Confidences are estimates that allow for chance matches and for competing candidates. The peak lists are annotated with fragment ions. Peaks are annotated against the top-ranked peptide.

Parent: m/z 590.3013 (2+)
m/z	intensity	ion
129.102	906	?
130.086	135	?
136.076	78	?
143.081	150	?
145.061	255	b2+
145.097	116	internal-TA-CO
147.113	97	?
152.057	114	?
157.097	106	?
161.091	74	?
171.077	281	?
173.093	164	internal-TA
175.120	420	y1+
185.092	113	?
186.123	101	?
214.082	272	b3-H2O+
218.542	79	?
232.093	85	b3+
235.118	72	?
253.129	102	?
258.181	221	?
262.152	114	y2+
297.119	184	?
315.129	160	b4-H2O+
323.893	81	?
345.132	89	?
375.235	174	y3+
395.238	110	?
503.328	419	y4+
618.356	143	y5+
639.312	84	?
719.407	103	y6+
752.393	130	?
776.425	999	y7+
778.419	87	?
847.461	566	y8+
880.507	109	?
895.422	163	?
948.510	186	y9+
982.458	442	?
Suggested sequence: SGSTAGTDKLSR (0.99)
Modified residues: none | Calculated monoisotopic mass: 1178.5891 Da | Precursor error: -0.9 ppm | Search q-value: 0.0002 | Neutral mass: 1178.588 Da | Residues the ladder does not order: S1-G2

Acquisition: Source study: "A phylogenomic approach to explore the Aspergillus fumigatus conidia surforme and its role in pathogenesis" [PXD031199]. Sample conditions: material: conidial surface peptides (trypsin shaving); medium: potato dextrose agar. Proteolysis: trypsin. The instrument used was Q Exactive HF.